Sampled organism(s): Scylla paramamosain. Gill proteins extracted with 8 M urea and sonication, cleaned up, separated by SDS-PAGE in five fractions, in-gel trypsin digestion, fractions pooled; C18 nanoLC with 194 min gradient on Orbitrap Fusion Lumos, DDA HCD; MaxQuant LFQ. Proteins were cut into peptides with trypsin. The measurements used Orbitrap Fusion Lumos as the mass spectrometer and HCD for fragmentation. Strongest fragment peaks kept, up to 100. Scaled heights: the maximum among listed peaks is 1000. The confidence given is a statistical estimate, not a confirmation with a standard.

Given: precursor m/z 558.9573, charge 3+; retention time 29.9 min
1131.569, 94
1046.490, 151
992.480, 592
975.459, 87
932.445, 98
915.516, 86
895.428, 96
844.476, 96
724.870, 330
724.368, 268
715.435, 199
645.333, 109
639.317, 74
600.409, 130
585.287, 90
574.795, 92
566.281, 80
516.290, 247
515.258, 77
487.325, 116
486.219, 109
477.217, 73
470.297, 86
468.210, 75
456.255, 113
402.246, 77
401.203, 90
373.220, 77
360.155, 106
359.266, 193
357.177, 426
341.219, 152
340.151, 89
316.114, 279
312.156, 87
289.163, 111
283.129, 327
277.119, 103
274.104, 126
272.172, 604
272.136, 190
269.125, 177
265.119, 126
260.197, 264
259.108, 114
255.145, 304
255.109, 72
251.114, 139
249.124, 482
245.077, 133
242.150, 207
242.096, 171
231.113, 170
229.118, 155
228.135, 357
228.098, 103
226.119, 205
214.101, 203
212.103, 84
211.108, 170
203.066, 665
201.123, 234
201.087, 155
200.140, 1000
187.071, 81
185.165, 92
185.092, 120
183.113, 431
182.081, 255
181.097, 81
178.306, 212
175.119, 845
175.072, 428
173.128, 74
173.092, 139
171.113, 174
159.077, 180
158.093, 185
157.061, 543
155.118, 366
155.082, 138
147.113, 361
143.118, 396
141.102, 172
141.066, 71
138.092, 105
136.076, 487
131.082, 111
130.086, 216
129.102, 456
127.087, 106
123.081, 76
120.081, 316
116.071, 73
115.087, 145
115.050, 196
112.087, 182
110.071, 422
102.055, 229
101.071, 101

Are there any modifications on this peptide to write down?
Modifications to report: none.

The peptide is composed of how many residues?
Its length is 14 residues.

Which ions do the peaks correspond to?
175.119 -> y1; 289.163 -> y2; 402.246 -> y3; 516.290 -> y4; 645.333 -> y5; 895.428 -> y7; 992.480 -> y8; 574.795 -> y9²⁺; 639.317 -> y10²⁺; 724.368 -> y12²⁺; 228.135 -> b2; 158.093 -> y1-NH3; 272.136 -> y2-NH3; 975.459 -> y8-NH3; 566.281 -> y9-NH3²⁺; 211.108 -> b2-NH3; 200.140 -> a2; 357.177 -> internal-ENL; 456.255 -> internal-GIER; 102.055 -> imm. E; 112.087 -> imm. R-NH3; 136.076 -> imm. Y; 724.870 -> y12²⁺ isotope

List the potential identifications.
NLGIERPSYENLNR (99%)

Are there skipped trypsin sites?
Zero.

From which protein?
Tubulin alpha chain (O3P69_007253, A0AAW0V2A5), residues 199 to 212.

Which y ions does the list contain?
y1, y2, y3, y4, y5, y7, y8, y9, y10 and y12.